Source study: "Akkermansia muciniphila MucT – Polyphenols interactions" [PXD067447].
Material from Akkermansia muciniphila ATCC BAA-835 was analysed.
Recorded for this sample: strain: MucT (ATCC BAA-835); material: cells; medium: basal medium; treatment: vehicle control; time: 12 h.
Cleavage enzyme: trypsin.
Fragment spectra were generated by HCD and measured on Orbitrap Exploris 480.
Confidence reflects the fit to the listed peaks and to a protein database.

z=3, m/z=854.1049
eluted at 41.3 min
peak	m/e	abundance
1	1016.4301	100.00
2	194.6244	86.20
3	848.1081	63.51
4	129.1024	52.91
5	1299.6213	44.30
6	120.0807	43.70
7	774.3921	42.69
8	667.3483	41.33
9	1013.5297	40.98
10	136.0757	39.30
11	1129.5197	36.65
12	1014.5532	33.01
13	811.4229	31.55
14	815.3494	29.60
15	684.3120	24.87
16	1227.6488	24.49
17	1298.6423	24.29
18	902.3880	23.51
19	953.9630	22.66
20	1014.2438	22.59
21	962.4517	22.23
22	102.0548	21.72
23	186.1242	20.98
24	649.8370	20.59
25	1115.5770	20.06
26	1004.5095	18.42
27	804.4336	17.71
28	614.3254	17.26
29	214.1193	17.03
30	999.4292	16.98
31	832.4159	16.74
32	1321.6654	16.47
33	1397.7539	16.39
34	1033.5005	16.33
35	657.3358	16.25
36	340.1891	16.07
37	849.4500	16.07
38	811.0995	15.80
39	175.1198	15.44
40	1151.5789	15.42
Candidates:
  EAIISRVEDVDAVLAFAEEDRGR 90%
Mods: none
Formula: C109H178N32O39
Error: -0.0 ppm
Backbone bonds with an ion: 6 of 22
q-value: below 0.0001
From protein: Glutamate 5-kinase (proB, B2UNZ7)
What each peak is: 175.1198 y1, 194.6244 y3++, 667.3483 y12++, 774.3921 y14++, 1013.5297 b9, 614.3254 b11++, 1298.6423 b12, 649.8370 b12++, 1397.7539 b13, 815.3494 y7-NH3, 962.4517 y8-NH3, 1115.5770 y20-NH3++, 102.0548 a1, 848.1081 p-H2O+++, 120.0807 immonium F